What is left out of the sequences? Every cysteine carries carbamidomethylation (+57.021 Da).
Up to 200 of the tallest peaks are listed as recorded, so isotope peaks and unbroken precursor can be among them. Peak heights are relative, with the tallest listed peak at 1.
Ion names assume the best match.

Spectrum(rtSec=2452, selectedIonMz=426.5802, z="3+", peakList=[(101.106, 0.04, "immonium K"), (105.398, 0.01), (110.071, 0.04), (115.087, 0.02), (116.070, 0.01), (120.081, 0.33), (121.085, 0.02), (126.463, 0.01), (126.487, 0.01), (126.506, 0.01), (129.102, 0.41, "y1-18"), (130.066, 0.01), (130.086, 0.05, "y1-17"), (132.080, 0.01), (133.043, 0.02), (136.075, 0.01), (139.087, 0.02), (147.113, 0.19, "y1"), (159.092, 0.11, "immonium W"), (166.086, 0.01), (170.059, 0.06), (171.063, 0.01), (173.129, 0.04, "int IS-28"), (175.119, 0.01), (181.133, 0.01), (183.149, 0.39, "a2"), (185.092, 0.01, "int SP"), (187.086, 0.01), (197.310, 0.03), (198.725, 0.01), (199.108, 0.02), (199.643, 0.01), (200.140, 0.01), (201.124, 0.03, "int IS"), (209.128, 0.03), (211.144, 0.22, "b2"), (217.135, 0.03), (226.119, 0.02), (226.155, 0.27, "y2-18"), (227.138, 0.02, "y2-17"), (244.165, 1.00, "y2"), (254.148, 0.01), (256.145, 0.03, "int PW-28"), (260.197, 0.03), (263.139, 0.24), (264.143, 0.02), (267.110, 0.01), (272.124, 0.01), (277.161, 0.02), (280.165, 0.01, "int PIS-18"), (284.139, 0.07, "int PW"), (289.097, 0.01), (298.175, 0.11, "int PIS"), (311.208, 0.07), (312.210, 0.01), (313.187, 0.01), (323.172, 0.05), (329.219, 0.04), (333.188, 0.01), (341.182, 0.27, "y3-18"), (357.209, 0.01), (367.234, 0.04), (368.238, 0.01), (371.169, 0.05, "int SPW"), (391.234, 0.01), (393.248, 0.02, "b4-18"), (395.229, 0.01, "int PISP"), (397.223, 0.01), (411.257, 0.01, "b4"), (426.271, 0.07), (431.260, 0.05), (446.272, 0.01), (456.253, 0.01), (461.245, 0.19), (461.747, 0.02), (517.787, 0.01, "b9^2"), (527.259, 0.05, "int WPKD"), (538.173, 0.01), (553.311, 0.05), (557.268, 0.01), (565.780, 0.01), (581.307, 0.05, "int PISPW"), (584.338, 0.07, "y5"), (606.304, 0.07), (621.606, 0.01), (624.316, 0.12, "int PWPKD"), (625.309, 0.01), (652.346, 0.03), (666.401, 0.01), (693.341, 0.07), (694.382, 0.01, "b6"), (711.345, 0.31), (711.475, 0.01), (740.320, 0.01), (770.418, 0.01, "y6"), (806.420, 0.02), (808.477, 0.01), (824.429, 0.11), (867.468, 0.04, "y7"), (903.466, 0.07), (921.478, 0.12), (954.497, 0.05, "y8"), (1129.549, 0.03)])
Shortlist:
#1 LPISPWPKDPK: moderate
#2 IPLSPWPKDPK: very low
Leucine and isoleucine cannot be told apart here.

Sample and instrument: The material is from Sordaria macrospora. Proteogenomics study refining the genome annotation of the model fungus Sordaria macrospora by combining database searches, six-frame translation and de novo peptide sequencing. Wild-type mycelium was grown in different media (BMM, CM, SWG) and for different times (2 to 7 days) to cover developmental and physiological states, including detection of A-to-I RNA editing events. Recorded for this sample: strain: R19027 (wild type); genotype: wild type; genome: PRJNA391581; material: mycelium; time: 7 days; medium: BMM liquid medium; method: trypsin digestion, pH 8. The peptides come from proteins digested with trypsin.